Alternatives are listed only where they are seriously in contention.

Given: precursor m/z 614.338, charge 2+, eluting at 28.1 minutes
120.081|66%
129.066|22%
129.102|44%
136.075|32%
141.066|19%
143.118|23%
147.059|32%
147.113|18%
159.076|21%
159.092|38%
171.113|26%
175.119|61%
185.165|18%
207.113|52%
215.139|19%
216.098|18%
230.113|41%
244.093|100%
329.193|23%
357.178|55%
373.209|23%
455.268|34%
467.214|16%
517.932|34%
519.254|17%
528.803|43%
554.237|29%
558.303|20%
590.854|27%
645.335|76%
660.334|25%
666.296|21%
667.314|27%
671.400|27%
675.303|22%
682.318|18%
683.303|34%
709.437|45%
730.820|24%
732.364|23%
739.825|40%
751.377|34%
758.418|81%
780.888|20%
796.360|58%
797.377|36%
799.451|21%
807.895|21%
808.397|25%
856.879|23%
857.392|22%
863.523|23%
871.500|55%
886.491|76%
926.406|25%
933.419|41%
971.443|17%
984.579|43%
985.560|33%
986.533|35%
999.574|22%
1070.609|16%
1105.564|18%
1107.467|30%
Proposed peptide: [Carbamidomethyl]-ADLLLSTQPGR (likely); else AD[Carbamidomethyl]LLLSTQPGR (unlikely)
The peaks do not settle the modification site.
Organism: Homo sapiens
Ion assignments (best match): b2 244.093, y7 758.418, y6 645.335, y1 175.119, y8 871.500, b3 357.178, y9 984.579, y3 329.193, b1 129.066, y5 558.303, a2 216.098

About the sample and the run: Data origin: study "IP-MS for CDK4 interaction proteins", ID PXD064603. Species sampled: Homo sapiens. Flag immunoprecipitation-mass spectrometry was used to find proteins that interact with CDK4, seeking deubiquitinases that control CDK4 stability. HEK-293T cells were transfected with Flag-tagged CDK4 or an empty Flag vector and the anti-Flag pull-downs were compared. Recorded for this sample: strain: HEK-293T; material: cells; genotype: Flag empty vector; treatment: anti-Flag immunoprecipitation; time: 48 h after transfection; extract: Flag M2-agarose pull-down, SDS-PAGE. Proteins were cut into peptides with trypsin. The peptide ions were fragmented by HCD; the mass spectrometer was Orbitrap Fusion Lumos.